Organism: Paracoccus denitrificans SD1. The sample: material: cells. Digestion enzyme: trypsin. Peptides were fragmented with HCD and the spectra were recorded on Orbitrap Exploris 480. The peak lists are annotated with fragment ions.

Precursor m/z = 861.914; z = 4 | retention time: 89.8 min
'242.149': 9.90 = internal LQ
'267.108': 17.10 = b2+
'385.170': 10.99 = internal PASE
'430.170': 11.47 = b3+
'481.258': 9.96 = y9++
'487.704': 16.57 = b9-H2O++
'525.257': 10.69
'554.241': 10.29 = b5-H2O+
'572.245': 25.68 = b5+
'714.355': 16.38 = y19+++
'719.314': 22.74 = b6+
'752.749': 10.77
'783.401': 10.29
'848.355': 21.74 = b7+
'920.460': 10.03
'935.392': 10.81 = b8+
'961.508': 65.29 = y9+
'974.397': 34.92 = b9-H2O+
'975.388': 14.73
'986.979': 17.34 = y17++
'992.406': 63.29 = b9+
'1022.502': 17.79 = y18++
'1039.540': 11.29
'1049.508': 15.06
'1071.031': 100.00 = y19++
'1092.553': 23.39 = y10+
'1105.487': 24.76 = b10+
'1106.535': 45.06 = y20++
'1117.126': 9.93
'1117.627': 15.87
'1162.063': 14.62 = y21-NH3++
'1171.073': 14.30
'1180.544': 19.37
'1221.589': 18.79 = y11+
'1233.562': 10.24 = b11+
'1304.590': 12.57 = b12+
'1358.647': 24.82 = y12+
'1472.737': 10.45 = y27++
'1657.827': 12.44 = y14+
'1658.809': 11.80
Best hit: EHYAAFESGLQAPASEVWLHEMPGGQFTNLK
Certainty: 0.98
Calculated mass: 3443.6245 Da; Bond coverage: 18 of 30; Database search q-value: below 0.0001; Source protein: Pyruvate carboxylase (Pden_4144, A1B9L4); Protein positions: 810-840; Taxon: Paracoccus denitrificans; Neutral mass: 3443.627 Da; Stretches of unproven order: E1-H2, S15-V17, W18-L19, P23-K31